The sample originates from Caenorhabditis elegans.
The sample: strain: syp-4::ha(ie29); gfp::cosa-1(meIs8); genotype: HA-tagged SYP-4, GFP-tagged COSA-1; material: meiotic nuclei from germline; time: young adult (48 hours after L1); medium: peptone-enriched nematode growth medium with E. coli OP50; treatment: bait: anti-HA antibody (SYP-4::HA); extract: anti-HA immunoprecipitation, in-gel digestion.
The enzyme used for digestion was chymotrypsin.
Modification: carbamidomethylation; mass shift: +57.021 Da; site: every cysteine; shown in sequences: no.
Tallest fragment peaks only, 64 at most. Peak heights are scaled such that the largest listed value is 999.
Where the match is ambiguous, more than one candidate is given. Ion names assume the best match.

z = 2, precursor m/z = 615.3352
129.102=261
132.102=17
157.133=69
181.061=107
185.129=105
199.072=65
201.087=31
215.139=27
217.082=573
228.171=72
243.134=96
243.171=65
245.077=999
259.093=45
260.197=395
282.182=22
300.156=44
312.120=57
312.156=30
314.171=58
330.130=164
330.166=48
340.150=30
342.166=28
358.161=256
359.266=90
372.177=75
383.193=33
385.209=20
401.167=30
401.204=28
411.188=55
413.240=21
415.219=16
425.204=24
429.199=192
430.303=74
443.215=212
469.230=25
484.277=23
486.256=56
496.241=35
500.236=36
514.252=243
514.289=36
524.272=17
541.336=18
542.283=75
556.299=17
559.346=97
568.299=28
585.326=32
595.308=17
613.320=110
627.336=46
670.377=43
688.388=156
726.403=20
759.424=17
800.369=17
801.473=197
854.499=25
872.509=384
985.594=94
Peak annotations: 132.102 y_1 | 157.133 internal-IA-CO | 185.129 internal-IA | 201.087 internal-EA | 215.139 internal-EI-CO | 217.082 a_2 | 228.171 internal-VK | 243.134 internal-EI | 243.171 y_2-NH3 | 245.077 b_2 | 259.093 internal-EE | 260.197 y_2 | 300.156 internal-EAV | 312.120 internal-EEA-H2O | 314.171 internal-EIA | 330.130 internal-EEA | 330.166 a_3 | 340.150 b_3-H2O | 358.161 b_3 | 359.266 y_3 | 372.177 internal-LEE | 401.204 a_4 | 411.188 b_4-H2O | 429.199 b_4 | 430.303 y_4 | 443.215 internal-ALEE | 514.289 a_5 | 524.272 b_5-H2O | 541.336 y_5-H2O | 542.283 b_5 | 559.346 y_5 | 670.377 y_6-H2O | 688.388 y_6 | 800.369 b_7 | 801.473 y_7 | 854.499 y_8-H2O | 872.509 y_8 | 985.594 y_9
Proposed peptides:
1) DEIALEEAVKL, 99%
Modified residues: none | Chemical formula: C54H92N12O20 | Monoisotopic mass: 1228.6551 Da | Precursor error: +0.6 ppm | Matched intensity: 79% | Bonds covered: 9 of 10 | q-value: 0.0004 | Source protein: Electron transfer flavoprotein subunit beta (etfb-1, Q9TXI4) | Organism: Caenorhabditis elegans | Observed mass: 1228.656 Da | Residues the ladder does not order: D1-E2